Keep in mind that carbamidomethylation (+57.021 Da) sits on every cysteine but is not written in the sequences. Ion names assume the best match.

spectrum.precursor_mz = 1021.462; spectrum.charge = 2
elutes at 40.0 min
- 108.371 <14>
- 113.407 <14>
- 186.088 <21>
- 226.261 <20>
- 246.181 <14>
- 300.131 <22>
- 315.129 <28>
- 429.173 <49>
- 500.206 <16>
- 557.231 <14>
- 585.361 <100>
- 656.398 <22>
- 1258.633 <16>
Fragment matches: b2 186.088, y2 246.181, b3 300.131, int(ANE) 315.129, b4 429.173, b5 500.206, b6 557.231, y5 585.361, y6 656.398, y11-CH4SO 1258.633
Suggested sequence: [Carbamyl]-AANEAGYFNEEM[Oxidation]APIEVK
P(correct): 40%
Alternative assignments: none of these 60%
Observed mass: 2040.909 Da

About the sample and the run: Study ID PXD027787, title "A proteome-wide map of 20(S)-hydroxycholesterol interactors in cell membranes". Organism: Mus musculus. Experimental condition: strain: NIH3T3; material: cell lysate; extract: biotinylated 20(S)-hydroxycholesterol probe pulldown. Digestion protease: trypsin. Fragmentation: HCD.